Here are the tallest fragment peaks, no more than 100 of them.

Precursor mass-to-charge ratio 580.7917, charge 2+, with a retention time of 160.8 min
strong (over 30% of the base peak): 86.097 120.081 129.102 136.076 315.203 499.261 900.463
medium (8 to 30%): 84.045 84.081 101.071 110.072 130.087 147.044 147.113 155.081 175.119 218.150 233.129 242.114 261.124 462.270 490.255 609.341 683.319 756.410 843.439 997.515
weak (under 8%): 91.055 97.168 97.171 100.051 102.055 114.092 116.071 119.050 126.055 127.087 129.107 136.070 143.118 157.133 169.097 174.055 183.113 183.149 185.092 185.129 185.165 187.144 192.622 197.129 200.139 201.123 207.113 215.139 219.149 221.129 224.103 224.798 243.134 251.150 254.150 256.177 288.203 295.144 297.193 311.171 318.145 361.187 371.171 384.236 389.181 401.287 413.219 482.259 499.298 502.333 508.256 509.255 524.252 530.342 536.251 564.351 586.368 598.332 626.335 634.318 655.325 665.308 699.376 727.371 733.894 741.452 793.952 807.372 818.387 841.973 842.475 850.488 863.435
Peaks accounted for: 84.081 = Imm-K-NH3 | 120.081 = Imm-F | 127.087 = int PG-CO | 129.102 = y1-H2O | 130.087 = y1-NH3 | 136.076 = Imm-Y | 147.113 = y1 | 155.081 = int PG | 169.097 = int PA | 200.139 = y2-H2O | 201.123 = y2-NH3 | 218.150 = y2 | 224.103 = int PGS-H2O | 233.129 = a2 | 242.114 = int PGS | 261.124 = b2 | 295.144 = int FF | 297.193 = y3-H2O | 315.203 = y3 | 318.145 = b3 | 389.181 = int PGSF | 413.219 = y7-H2O 2+ | 462.270 = y4 | 490.255 = y9-H2O 2+ | 499.261 = y9 2+ | 536.251 = int PGSFF | 609.341 = y5 | 683.319 = int PGSFFF | 756.410 = y6 | 843.439 = y7 | 900.463 = y8 | 997.515 = y9
Proposed sequence: YPGSFFFPAK - very strong, 99%
Chemical formula: C60H77N11O13
Mass error: -1.2 ppm
Explained intensity: 65%
Bonds covered: 9 of 9
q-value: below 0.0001
From protein: Alpha-1,2-mannosyltransferase Alg9 (Alg9, Q9VBV8)
Organism: Drosophila melanogaster
Neutral mass: 1159.569 Da
Order not fixed by the main ion series: none

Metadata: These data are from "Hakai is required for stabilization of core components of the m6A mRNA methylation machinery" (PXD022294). In terms of species, the sample is from Drosophila melanogaster. Experimental condition: strain: S2R+; material: cells; genotype: control knockdown (lacZ dsRNA). The peptides result from digestion with trypsin. The peptide ions were fragmented by HCD; the mass spectrometer was Q Exactive Plus.